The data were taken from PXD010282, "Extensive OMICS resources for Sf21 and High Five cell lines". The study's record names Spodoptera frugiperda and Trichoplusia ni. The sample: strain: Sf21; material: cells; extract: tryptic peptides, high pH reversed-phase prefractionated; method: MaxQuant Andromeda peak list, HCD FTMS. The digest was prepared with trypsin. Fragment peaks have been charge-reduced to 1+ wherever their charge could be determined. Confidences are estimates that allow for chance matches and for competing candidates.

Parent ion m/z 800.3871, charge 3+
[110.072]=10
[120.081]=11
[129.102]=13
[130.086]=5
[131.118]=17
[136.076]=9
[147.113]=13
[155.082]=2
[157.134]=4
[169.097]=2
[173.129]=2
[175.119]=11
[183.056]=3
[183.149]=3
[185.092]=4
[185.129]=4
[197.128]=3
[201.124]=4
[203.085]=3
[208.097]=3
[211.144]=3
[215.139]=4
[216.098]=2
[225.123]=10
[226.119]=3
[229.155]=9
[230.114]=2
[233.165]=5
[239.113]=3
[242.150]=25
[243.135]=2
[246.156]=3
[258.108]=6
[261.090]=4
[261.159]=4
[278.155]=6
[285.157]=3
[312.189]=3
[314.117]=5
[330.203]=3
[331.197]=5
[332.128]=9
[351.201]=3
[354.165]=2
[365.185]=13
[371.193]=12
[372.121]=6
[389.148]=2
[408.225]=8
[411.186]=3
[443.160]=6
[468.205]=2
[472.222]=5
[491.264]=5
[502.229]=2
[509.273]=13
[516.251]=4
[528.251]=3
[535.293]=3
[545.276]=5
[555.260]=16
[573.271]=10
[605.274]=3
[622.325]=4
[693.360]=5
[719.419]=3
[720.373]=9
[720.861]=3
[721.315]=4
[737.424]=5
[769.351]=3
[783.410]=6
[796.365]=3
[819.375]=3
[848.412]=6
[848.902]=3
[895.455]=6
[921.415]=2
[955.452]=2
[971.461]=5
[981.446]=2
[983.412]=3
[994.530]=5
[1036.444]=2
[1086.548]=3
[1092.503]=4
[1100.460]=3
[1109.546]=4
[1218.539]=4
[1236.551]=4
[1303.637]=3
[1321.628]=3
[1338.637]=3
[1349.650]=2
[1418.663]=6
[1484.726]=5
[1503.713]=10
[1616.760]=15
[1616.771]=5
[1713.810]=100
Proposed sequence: LQEMALPPSEGHDVTTASGISMK (confident)
Chemical formula: C101H167N27O36S2
Calculated monoisotopic mass: 2398.1508 Da
Matched intensity: 57%
Cleavages seen: 16 of 22
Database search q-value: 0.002
Precursor neutral mass: 2398.139 Da
Fragment assignments: 110.072 immonium H, 129.102 y1-H2O, 130.086 y1-NH3, 147.113 y1, 157.134 int. AL-CO, 173.129 int. VT-CO, 183.149 int. LP-CO, 185.092 int. PS, 185.129 int. AL, 201.124 int. VT, 203.085 int. MA, 211.144 int. LP, 216.098 int. ASG, 225.123 b2-NH3, 230.114 int. QE-CO, 242.150 b2, 258.108 int. QE, 261.090 int. EM, 278.155 y2, 314.117 int. EMA-H2O, 332.128 int. EMA, 354.165 b3-NH3, 365.185 y3, 371.193 b3, 389.148 int. QEM, 411.186 int. PPSE, 502.229 b4, 535.293 y5, 545.276 a5, 555.260 b5-H2O, 573.271 b5, 622.325 y6, 693.360 y7, 783.410 b7, 848.412 y17-H2O++, 848.902 y17-NH3++, 895.455 y9, 994.530 y10, 1109.546 y11, 1303.637 y13, 1616.760 y16, 1713.810 y17